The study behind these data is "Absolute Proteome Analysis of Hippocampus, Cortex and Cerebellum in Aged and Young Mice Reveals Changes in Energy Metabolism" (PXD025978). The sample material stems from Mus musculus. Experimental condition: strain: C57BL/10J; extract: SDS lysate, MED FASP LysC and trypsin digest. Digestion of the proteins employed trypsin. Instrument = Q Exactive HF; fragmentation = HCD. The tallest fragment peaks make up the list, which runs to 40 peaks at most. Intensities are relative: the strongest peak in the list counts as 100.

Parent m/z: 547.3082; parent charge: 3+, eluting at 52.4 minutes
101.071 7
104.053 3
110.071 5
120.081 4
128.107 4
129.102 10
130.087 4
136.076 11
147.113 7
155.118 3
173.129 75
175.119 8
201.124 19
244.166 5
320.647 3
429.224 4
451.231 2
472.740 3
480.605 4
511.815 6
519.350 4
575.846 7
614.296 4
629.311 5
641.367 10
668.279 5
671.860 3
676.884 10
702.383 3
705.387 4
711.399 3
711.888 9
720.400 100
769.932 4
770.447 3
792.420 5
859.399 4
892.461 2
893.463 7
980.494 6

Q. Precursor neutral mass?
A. 1638.903 Da, calculated as (m/z − 1.00728) × 3.

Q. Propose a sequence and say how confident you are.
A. {"TVSAMQHVLQRTIR": 0.99}

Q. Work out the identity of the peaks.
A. y12(2+) = 720.400; a2 = 173.129; b2 = 201.124; y11(2+) = 676.884; y10(2+) = 641.367; y12-17(2+) = 711.888; y1 = 175.119; imm(Q) = 101.071; y9(2+) = 575.846; y8(2+) = 511.815; imm(H) = 110.071; y12(3+) = 480.605; y13(2+) = 769.932; imm(M) = 104.053; y12-18(2+) = 711.399